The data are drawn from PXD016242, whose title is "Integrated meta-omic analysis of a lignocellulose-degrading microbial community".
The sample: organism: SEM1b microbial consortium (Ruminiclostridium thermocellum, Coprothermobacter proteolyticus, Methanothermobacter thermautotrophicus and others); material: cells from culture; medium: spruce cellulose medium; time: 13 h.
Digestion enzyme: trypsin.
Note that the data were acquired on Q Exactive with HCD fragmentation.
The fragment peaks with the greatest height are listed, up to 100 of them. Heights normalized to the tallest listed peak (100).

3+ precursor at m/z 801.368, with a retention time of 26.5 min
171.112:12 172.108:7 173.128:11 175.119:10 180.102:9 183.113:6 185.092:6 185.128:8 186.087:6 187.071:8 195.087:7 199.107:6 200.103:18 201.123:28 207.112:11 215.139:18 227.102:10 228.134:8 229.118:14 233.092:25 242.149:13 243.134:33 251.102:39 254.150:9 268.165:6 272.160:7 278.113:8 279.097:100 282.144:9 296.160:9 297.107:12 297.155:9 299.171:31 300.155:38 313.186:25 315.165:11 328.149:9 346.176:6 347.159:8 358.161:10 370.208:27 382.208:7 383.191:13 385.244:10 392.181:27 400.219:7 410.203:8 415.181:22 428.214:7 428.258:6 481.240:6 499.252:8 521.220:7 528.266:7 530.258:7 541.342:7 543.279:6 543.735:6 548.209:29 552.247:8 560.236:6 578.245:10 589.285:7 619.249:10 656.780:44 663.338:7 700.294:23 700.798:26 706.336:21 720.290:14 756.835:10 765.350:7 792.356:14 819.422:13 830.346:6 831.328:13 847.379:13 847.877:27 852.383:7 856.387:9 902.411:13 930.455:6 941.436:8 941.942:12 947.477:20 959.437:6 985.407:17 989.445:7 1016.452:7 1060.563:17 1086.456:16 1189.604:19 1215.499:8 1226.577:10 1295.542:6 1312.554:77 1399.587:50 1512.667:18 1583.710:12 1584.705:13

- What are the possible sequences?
  * YDLEGIQALSPETHQTAHGGYD: almost certain, 99%

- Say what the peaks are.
  279.10: b2, 1312.55: y12, 1399.59: y13, 656.78: y12^2+, 251.10: a2, 300.16: int(LEG), 243.13: int(LE), 299.17: int(GIQ), 548.21: y5, 201.12: int(LS), 847.88: y16-NH3^2+, 370.21: int(GIQA), 392.18: b3, 700.80: y13^2+ 13C, 313.19: int(IQA), 700.29: y13^2+, 415.18: int(DLEG), 200.10: int(QA), 215.14: int(LE-CO), 1512.67: y14, 985.41: y9, 1086.46: y10, 720.29: y7, 229.12: int(DL), 792.36: y15^2+, 242.15: int(IQ), 831.33: y8-NH3, 847.38: y16-H2O^2+, 1584.71: y15 13C, 171.11: int(GI), 1583.71: y15, 941.94: y18^2+ 13C, 297.11: y2, 173.13: int(LS-CO), 358.16: int(DLE), 619.25: y6, 227.10: int(PE), 756.84: y14^2+, 578.25: b5, 856.39: y16^2+, 282.14: int(LEG-H2O), 254.15: int(ALS-H2O), 328.15: int(PET), 187.07: int(EG), 185.13: int(AL), 278.11: int(GGY), 1215.50: y11, 941.44: y18^2+, 195.09: int(HG), 521.22: b4, 172.11: int(QA-CO), 400.22: int(QALS), 272.16: int(ALS), 428.21: int(EGIQ), 543.74: y10^2+, 185.09: int(SP), 199.11: int(PE-CO), 183.11: int(LS-H2O), 560.24: b5-H2O, 830.35: y8-H2O